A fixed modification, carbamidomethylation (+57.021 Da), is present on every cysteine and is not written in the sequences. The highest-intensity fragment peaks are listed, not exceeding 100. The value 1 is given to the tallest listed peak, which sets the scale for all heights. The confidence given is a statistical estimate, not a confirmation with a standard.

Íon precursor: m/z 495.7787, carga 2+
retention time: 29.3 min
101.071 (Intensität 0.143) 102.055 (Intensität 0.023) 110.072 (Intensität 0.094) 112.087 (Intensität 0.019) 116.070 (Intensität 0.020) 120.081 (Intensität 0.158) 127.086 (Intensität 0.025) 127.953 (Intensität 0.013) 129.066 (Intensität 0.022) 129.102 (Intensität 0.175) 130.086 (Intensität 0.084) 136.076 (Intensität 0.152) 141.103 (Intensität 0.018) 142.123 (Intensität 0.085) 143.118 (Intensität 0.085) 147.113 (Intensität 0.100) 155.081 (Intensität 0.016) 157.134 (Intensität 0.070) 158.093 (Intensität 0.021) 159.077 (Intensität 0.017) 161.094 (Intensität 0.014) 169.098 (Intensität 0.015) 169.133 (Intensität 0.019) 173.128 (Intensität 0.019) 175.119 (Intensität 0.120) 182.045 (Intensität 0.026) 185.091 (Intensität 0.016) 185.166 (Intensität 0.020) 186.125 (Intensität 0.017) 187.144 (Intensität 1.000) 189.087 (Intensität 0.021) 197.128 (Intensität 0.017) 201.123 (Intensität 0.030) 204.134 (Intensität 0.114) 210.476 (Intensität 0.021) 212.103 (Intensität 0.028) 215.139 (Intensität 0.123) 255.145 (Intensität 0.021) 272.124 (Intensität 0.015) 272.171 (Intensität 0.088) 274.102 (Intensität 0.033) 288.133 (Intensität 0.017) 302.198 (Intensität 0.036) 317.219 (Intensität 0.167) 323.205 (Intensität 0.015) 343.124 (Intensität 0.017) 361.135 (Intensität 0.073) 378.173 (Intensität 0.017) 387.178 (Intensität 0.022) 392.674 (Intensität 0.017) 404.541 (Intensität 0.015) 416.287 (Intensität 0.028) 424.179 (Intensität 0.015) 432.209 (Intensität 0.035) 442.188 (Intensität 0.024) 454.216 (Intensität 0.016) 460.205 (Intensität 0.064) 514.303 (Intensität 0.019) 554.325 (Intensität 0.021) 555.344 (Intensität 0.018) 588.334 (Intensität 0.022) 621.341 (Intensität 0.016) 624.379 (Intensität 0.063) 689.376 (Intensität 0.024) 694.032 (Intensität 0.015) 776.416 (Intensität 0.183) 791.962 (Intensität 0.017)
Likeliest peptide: TISTGDVLGK, probability 99%
PTMs: none | Calculated monoisotopic mass: 989.5393 Da | Taxon: Phaeodactylum tricornutum | Precursor neutral mass: 989.543 Da
Labelled peaks: 187.144: a2, 776.416: y8, 129.102: y1-H2O, 317.219: y3, 215.139: b2, 204.134: y2, 147.113: y1, 130.086: y1-NH3, 361.135: int(STGD), 274.102: int(TGD), 201.123: int(IS), 416.287: y4, 689.376: y7, 588.334: y6, 189.087: int(ST), 173.128: int(IS-CO), 186.125: y2-H2O, 197.128: b2-H2O, 159.077: int(TG), 272.124: int(GDV)

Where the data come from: The sample comes from Phaeodactylum tricornutum. Protein cleavage by trypsin. Instrument used: Q Exactive HF. Fragmentation used: HCD.